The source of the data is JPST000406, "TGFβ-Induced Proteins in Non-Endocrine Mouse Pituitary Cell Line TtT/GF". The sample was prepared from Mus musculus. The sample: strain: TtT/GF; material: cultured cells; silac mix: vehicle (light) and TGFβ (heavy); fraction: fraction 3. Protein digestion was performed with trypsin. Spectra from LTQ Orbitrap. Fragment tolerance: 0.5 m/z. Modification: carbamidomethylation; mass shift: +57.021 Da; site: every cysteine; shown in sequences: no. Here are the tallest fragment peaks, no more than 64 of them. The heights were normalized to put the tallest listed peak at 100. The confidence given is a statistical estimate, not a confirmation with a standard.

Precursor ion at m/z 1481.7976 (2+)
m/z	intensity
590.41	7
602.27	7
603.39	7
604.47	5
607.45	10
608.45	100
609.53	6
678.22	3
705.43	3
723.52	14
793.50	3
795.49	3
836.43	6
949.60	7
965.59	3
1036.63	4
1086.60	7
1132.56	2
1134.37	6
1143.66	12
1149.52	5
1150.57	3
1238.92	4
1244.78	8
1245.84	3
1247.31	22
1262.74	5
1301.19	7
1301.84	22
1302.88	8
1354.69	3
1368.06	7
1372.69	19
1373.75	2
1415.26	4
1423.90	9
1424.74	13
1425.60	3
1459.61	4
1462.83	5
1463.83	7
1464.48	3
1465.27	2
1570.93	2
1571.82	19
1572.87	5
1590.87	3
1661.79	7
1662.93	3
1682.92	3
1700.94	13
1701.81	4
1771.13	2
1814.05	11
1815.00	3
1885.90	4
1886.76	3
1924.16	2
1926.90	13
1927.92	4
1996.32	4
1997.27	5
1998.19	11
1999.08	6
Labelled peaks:
- y6, 608.45
- y7, 723.52
- y8, 836.43
- y9, 949.60
- y10, 1086.60
- y11, 1143.66
- y13, 1301.84
- y14, 1372.69
- y16, 1571.82
- y17, 1700.94
- y18, 1814.05
- y19, 1926.90
- y20, 1998.19
- y23(2+), 1134.37
- y25(2+), 1247.31
- y27(2+), 1368.06
- y28(2+), 1424.74
- b7, 795.49
- b9, 965.59
- b10, 1036.63
- b11, 1149.52
- b12, 1262.74
- b14, 1462.83
- b15, 1590.87
- b16, 1661.79
- y6-H2O, 590.41
- y7-H2O, 705.43
- y14-H2O, 1354.69
- y17-H2O, 1682.92
- b11-NH3, 1132.56
- y6+i, 609.53
- b11+i, 1150.57
- y13+i, 1302.88
- b16+i, 1662.93
- y17+i, 1701.81
- y18+i, 1815.00
- y19+i, 1927.92
- y20+i, 1999.08
First choice: DLLQPEVAVALLEAQAGTGHIIDPATSAR(+6) (99%)
PTMs: a heavy SILAC label on R29; Molecular formula: C123[13C]6H214N36O43; Monoisotopic mass: 2961.5867 Da; Precursor error: -2.0 ppm; Share of listed intensity explained: 77%; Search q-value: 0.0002; Source protein: Plectin (Plec, Q9QXS1); Position in protein: 3191-3219; Protein's organism: Mus musculus